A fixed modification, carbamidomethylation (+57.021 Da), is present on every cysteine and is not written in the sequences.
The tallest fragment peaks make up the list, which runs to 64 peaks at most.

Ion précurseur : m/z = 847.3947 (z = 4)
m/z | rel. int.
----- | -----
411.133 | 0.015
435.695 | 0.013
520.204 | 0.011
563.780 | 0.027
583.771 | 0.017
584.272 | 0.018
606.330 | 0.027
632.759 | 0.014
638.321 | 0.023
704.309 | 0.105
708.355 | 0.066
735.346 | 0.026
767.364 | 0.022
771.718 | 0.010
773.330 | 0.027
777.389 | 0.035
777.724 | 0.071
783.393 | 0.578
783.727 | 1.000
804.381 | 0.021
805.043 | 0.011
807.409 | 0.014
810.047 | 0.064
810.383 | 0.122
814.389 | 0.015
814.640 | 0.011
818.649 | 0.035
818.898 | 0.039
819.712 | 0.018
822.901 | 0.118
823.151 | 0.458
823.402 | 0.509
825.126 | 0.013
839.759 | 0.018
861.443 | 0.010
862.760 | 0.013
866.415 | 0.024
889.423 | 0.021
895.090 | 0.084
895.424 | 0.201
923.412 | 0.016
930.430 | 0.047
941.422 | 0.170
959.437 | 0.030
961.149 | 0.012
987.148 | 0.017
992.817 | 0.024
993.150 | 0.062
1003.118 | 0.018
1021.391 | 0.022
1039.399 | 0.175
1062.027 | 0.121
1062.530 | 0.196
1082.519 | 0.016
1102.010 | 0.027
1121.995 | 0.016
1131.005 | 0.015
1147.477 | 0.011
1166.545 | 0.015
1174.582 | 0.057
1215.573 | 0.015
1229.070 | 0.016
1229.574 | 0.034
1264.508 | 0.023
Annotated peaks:
y6	638.321
y7 +E	767.364
y8 +Y	930.430
y10^2+ +PV	563.780
y19^2+	1062.027
y19^3+	708.355
y21^2+ +PQ	1174.582
y21^3+	783.393
y24^3+ +S(ph)PA	895.090
y27^3+ +PPV	992.817
b3 +TQT(ph)	411.133
b6 +PPV	704.309
b9 +S(ph)PA	1039.399
b11 +PQ	1264.508
b20^2+	1131.005
b22^2+ +PV	1229.070
b6-98	606.330
b7-98	773.330
b9-98	941.422
b9-18	1021.391
b11-98	1166.545
b20-18^2+	1121.995
p-98^4+	822.901
y21^3+ iso1	783.727
y24^3+ iso1	895.424
y27^3+ iso1	993.150
y19^2+ iso1	1062.530
b22^2+ iso1	1229.574
Assignment: TQT(ph)PPVS(ph)PAPQPTEERLPSSPVYEDAASFK (confidence 50%) or T(ph)QTPPVS(ph)PAPQPTEERLPSSPVYEDAASFK (confidence 35%)
The peaks do not settle the modification site.
Species: Homo sapiens
Measured neutral mass: 3385.550 Da

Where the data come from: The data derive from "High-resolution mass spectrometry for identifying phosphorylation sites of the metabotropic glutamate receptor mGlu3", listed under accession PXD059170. The analysed material came from Homo sapiens. Purified complex denatured in urea, reduced, alkylated, Trypsin/Lys-C digested (EasyPep kit), Fe-NTA phosphopeptide enrichment; nanoLC C18 reverse phase on Orbitrap Fusion, CID fragmentation, data-dependent acquisition. Conditions of this sample: strain: HEK293F; material: purified mGlu3-beta-arrestin1-scFv30 protein complex; genotype: co-expression of FLAG-mGlu3, beta-arrestin1-scFv30 and GRK2; medium: SMM293-TII expression medium; time: 48 h post-transfection; extract: Fe-NTA phosphopeptide enrichment of tryptic digest. The protease used was trypsin. Fragmentation was carried out by CID, with Orbitrap Fusion as the instrument.